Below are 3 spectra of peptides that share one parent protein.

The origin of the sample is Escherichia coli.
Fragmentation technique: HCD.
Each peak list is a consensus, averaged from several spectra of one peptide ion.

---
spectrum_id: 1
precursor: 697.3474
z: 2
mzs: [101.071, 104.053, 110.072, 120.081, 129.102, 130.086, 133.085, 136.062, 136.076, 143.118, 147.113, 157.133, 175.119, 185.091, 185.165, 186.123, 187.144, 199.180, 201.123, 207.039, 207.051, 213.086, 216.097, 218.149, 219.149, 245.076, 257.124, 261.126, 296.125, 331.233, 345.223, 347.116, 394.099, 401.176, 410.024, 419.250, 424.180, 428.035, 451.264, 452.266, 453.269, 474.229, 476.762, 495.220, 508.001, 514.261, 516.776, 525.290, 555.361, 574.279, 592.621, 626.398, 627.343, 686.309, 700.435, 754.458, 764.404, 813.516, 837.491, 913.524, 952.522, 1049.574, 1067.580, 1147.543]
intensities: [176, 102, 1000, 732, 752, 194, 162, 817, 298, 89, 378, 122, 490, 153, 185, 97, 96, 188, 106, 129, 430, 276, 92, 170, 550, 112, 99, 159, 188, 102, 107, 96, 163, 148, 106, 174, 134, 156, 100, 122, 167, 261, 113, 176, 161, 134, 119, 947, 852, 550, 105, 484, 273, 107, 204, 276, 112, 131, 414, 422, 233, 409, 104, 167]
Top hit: FVPDT[Phospho]QAPLGIR
Chance of being right: 99%
Ions assigned:
y10-H3PO4++	525.290
y5	555.361
F immonium	120.081
a2	219.149
y10++	574.279
y1	175.119
y6	626.398
y8-H3PO4	837.491
y10-H3PO4	1049.574
y7	754.458
y9-H3PO4	952.522
Q immonium	101.071
y8-H3PO4++	419.250
y10	1147.543
int(PDT[Phospho])	394.099
y9-H3PO4++	476.762
y3	345.223

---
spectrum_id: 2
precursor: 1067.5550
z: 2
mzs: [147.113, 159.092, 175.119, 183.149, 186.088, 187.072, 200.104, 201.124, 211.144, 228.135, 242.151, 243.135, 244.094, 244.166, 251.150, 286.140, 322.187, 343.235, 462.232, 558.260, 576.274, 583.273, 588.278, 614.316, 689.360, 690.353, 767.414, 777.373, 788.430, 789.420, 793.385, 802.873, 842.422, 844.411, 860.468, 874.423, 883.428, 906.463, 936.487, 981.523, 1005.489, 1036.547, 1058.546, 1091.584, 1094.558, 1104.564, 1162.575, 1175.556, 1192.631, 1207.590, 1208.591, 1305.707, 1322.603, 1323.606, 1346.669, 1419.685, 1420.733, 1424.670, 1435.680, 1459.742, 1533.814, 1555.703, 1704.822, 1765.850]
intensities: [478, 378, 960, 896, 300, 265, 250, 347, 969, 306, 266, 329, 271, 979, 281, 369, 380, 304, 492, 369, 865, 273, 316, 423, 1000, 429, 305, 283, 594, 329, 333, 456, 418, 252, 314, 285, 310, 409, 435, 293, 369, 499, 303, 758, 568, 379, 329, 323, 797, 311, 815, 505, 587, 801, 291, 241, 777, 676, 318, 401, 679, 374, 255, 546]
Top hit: GDLESVLDLTGKLNEVEFR
Chance of being right: 99%
Ions assigned:
y1	175.119
y10	1192.631
y12	1420.733
y9	1091.584
y13	1533.814
y11	1305.707
b16++	842.422
y7	906.463
y2	322.187
b3	286.140
y6	793.385
y15++	860.468
y13++	767.414
prec-H2O++	1058.546
y17++	981.523
b6-H2O	583.273

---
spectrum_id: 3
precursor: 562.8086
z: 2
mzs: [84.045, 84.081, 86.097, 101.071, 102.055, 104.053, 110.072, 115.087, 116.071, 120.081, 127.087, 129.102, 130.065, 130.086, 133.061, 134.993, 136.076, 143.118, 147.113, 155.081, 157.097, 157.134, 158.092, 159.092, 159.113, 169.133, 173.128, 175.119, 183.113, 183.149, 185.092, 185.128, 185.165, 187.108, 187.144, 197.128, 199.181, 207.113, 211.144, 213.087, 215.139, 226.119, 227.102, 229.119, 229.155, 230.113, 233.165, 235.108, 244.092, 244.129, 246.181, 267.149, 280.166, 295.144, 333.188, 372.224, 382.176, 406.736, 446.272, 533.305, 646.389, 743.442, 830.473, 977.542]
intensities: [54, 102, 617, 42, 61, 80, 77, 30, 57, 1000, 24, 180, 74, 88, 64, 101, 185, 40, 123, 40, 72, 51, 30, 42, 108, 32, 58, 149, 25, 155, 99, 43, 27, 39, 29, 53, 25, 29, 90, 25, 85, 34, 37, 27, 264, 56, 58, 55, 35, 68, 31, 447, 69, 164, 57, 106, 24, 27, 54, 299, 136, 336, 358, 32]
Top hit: FFSPLSITGR
Chance of being right: 99%
Ions assigned:
F immonium	120.081
L/I immonium	86.097
y8	830.473
y7	743.442
y5	533.305
b2	295.144
int(PL-CO)	183.149
y1	175.119
y6	646.389
y7++	372.224
int(SP)	185.092
int(PL)	211.144
int(IT)	215.139
int(SP-CO)	157.097
y3	333.188
int(FS)	235.108
y4	446.272
int(IT-H2O)	197.128
y9	977.542
y1-NH3	158.092
int(IT-CO)	187.144
int(FS-CO)	207.113
y8-H2O++	406.736
b3	382.176

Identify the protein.
Phenylalanine--tRNA ligase beta subunit (pheT, P07395).

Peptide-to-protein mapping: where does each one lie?
FFSPLSITGR (337-346), FVPDTQAPLGIR (576-587), GDLESVLDLTGKLNEVEFR (619-637).

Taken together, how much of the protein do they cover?
5% of the sequence (41 out of 795 residues).